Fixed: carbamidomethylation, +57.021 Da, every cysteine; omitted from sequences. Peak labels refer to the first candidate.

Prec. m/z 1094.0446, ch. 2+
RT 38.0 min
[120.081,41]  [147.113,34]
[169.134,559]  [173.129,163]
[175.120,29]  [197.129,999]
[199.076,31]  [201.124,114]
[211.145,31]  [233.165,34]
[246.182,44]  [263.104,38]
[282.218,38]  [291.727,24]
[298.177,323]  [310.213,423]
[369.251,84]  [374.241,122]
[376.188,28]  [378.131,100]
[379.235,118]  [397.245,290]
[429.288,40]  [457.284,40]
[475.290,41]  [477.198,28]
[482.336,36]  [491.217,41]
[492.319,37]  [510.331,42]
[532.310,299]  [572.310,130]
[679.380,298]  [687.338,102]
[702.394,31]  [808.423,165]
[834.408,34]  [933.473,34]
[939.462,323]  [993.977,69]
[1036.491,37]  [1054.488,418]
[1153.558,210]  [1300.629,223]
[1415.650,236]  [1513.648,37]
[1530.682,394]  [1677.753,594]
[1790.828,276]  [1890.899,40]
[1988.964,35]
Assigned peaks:
147.11  y1
246.18  y2
374.24  y4
475.29  y5
532.31  y6
679.38  y7
808.42  y8
939.46  y9
1054.49  y10
1153.56  y11
1300.63  y12
1415.65  y13
1530.68  y14
1677.75  y15
1790.83  y16
993.98  y18 2+
201.12  b2
298.18  b3
397.25  b4
510.33  b5
1513.65  y14-NH3
379.24  b4-H2O
492.32  b5-H2O
173.13  a2
369.25  a4
482.34  a5
169.13  int(PV-CO)
197.13  int(PV)
211.15  int(LP)
263.10  int(FD)
310.21  int(LPV)
376.19  int(IFD)
378.13  int(FDD)
457.28  int(PVIF)
477.20  int(DDFV)
491.22  int(IFDD)
572.31  int(PVIFD)
687.34  int(PVIFDD)
120.08  F immonium
What it could be: {"SLPVIFDDFVDMEFGTGAVK": "near certain, 99%"}
Molecular formula: C101H151N21O31S
Precursor mass error: +6.4 ppm
Measured neutral mass: 2186.075 Da
Stretches of unproven order: S1-L2, G17-A18

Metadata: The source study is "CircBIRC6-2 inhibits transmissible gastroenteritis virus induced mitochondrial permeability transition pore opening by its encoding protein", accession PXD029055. Source organism: Sus scrofa domesticus. Recorded for this sample: strain: IPEC-J2; material: cells; genotype: overexpression of Flag-BIRC6-236aa; treatment: TGEV infection; dose: 1 MOI; time: 12 h after infection; extract: anti-Flag immunoprecipitate. Enzyme: trypsin. Instrument and fragmentation method: Orbitrap Fusion Lumos, HCD.